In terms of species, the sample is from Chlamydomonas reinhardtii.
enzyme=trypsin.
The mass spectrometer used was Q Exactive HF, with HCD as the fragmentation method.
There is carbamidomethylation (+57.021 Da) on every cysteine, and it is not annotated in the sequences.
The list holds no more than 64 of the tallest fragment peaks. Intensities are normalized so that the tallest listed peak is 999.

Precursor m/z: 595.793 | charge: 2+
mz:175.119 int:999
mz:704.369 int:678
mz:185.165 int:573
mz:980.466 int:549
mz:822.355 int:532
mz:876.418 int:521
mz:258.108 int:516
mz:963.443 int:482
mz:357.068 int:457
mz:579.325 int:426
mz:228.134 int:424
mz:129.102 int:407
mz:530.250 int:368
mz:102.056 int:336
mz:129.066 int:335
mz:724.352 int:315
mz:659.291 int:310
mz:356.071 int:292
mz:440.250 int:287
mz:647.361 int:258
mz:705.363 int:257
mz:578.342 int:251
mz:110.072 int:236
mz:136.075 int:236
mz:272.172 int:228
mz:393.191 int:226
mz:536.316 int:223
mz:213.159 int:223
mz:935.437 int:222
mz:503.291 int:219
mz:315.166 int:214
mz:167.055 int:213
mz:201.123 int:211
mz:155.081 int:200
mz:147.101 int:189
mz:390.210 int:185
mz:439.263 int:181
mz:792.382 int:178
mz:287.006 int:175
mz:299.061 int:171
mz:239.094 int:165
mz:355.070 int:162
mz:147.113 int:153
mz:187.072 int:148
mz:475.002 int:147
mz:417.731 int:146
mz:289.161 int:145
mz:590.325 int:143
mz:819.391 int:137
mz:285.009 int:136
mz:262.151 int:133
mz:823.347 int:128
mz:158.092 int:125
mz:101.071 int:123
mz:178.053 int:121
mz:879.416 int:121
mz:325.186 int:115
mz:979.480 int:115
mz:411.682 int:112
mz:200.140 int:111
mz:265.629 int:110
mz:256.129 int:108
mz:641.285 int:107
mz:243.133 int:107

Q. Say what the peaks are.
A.
y1 175.119
y2 289.161
y3 390.210
y4 503.291
y5 590.325
y7 704.369
y8 819.391
y9 876.418
y10 963.443
b3 228.134
b4 315.166
y1-NH3 158.092
a3 200.140

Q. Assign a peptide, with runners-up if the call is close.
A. GGLSGDGGSLTNR (near certain)

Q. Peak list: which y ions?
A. y1, y2, y3, y4, y5, y7, y8, y9 and y10.

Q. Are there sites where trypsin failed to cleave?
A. No missed sites.

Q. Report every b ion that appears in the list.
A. b3 and b4.

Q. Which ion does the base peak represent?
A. The ion y1 accounts for m/z 175.119: the last residue (R), charge 1+.